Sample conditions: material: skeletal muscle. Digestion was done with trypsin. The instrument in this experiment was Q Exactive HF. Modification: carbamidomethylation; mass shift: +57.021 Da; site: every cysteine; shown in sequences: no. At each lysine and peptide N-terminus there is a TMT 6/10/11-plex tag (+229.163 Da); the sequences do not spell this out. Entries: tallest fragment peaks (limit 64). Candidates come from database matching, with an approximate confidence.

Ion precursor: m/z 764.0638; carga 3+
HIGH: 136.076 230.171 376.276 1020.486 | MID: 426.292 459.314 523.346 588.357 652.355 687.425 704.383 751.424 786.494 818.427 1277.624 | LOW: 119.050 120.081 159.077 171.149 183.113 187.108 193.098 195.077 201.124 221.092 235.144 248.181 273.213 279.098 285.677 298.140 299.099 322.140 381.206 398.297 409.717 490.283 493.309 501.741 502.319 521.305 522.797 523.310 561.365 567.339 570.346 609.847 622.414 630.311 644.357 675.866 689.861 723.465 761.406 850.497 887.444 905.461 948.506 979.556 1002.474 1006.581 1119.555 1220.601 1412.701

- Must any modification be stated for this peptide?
  Yes. To be listed: oxidation on M16.

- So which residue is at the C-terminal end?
  Lysine, i.e. K.

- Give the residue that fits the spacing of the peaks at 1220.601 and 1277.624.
  Peak-to-peak difference 57.023; matches glycine (G), residue mass 57.021.

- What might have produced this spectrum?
  1. PVYDGGSDVTGYVVEM(+15.99)K (confidence 99%)

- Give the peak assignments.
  [(376.28, "y1+"), (523.31, "y2+"), (652.36, "y3+"), (751.42, "y4+"), (850.50, "y5+"), (426.29, "b2+"), (704.38, "b4+"), (761.41, "b5+"), (818.43, "b6+"), (905.46, "b7+"), (1020.49, "b8+"), (1119.56, "b9+"), (1220.60, "b10+"), (1277.62, "b11+"), (459.31, "y2-CH4SO+"), (588.36, "y3-CH4SO+"), (687.43, "y4-CH4SO+"), (786.49, "y5-CH4SO+"), (1006.58, "y7-CH4SO+"), (887.44, "b7-H2O+"), (1002.47, "b8-H2O+"), (398.30, "a2+"), (561.37, "a3+"), (159.08, "internal TG"), (183.11, "internal VT-H2O"), (193.10, "internal GY-CO"), (201.12, "internal VT"), (221.09, "internal GY"), (279.10, "internal YD"), (322.14, "internal TGY"), (136.08, "Y immonium"), (230.17, "cleaved tag")]